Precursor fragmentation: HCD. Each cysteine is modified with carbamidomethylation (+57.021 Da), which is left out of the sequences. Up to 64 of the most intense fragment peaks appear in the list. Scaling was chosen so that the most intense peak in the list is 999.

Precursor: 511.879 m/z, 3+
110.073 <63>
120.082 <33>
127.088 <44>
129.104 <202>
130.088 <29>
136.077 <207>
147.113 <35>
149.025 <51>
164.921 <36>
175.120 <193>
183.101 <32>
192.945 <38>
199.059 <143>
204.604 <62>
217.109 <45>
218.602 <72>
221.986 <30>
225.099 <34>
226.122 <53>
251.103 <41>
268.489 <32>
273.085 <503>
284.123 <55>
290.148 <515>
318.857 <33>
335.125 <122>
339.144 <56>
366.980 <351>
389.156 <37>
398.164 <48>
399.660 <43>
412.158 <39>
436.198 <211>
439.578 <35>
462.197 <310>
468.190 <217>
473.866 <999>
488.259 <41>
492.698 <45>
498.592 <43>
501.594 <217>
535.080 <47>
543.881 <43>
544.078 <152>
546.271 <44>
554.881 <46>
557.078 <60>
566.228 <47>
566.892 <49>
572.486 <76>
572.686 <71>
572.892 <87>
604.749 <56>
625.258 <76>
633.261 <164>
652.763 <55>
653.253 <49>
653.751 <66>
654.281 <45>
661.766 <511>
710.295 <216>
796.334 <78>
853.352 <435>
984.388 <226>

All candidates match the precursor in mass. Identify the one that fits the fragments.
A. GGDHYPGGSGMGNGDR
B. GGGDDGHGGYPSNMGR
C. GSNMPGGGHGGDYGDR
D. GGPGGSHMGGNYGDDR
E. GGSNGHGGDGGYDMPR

(D)

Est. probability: 0.99
Marked peaks:
ion	m/z
Imm-H	110.073
Imm-Y	136.077
y1	175.120
int. SH	225.099
y2	290.148
int. GGSH	339.144
b10-H2O++	389.156
b10++	398.164
int. PGGSH	436.198
y4	462.197
y14+++	473.866
y9++	492.698
y11++	604.749
y5	625.258
y12++	633.261
y13-H2O++	652.763
y13-NH3++	653.253
y13-NH3++ 13C	653.751
y13++	661.766
y14++	710.295
y7	796.334
y8	853.352
y9	984.388